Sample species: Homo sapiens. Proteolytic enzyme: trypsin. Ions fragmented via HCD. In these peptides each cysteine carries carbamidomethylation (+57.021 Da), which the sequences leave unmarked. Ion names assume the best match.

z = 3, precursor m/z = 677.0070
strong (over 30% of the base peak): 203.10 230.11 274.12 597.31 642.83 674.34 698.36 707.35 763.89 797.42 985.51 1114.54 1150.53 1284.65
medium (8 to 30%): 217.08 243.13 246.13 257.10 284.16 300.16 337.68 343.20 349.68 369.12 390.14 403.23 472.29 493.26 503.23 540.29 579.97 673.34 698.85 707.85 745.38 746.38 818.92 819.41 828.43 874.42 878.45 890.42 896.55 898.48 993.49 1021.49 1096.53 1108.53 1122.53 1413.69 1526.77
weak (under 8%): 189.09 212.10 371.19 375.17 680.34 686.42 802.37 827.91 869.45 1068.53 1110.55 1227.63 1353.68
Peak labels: y(3) +VER = 403.23; y(4) +H = 540.29; y(5) +G = 597.31; y(6) +T = 698.36; y(6)²⁺ = 349.68; y(7) +V = 797.42; y(8) +T = 898.48; y(9) +S = 985.51; y(9)²⁺ = 493.26; y(10) +Q(deam) = 1114.54; y(11) +L = 1227.63; y(12) +G = 1284.65; y(12)²⁺ = 642.83; y(13) +E = 1413.69; y(13)²⁺ = 707.35; y(14) +L = 1526.77; y(14)²⁺ = 763.89; y(16)²⁺ +TQ = 878.45; b(2) +LC = 274.12; b(3) +T = 375.17; b(4) +Q = 503.23; b(7) +LEG = 802.37; y(6)-H2O = 680.34; y(10)-H2O = 1096.53; y(15)-H2O²⁺ = 818.92; y(15)-NH3²⁺ = 819.41; y(16)-H2O²⁺ = 869.45; a(2) = 246.13; internal ST = 189.09; internal TQ-H2O = 212.10; internal Q(deam)S = 217.08; internal TQ = 230.11; internal LE = 243.13; internal LEG = 300.16; internal TQL = 343.20; internal QLE = 371.19; internal CTQ = 390.14
Ranking:
1. LCTQLEGLQ(deam)STVTGHVER - firm
Mods: deamidation on Q9
Monoisotopic mass: 2027.9946 Da
Precursor mass error: +2.2 ppm
Matched intensity: 64%
Source protein: Enhancer of mRNA-decapping protein 4 (EDC4, Q6P2E9)
Precursor neutral mass: 2027.999 Da